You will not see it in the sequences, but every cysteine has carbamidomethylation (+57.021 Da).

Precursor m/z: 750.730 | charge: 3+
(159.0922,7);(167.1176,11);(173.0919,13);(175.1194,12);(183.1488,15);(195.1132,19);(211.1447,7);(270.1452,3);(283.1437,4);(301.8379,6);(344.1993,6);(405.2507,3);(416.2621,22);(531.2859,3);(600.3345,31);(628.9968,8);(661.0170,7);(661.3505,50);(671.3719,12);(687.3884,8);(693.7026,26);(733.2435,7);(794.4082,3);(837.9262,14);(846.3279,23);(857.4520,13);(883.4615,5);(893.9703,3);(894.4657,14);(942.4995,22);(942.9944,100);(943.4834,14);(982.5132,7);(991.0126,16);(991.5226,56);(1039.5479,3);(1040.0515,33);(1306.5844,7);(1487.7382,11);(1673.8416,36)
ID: TAPPPLSVTVEEVQDRDLQR
Estimated probability: 99%
Modifications: none
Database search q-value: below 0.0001
From protein: Uncharacterized protein (SMACR_01495, A0A8S8ZLF6)
Order not shown by the fragments: T1-A2, S7-V8, T9-D15, L18-Q19
Peak annotations: 1673.8416 -> y14 | 942.4995 -> y16++ | 416.2621 -> y3 | 991.0126 -> y17++ | 173.0919 -> b2 | 175.1194 -> y1 | 1487.7382 -> y12 | 687.3884 -> y5 | 982.5132 -> y17-NH3++ | 661.0170 -> y17+++ | 344.1993 -> y5++ | 531.2859 -> y4 | 270.1452 -> b3 | 893.9703 -> y15++ | 1039.5479 -> y18++ | 405.2507 -> int. PPPL
Likely interfering peptide: TDCSDPGIVSGSGCWAPEGGIK [z=3] - 600.3345 -> y6 | 671.3719 -> y7 | 733.2435 -> b7 | 846.3279 -> b8 | 857.4520 -> y8

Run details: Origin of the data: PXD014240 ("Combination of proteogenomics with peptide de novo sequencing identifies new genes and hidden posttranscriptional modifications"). Sample origin: Sordaria macrospora. Sample conditions: strain: R19027 (wild type); genotype: wild type; genome: PRJNA391581; material: mycelium; time: 7 days; medium: BMM liquid medium; method: trypsin digestion, pH 8. Digestion: trypsin.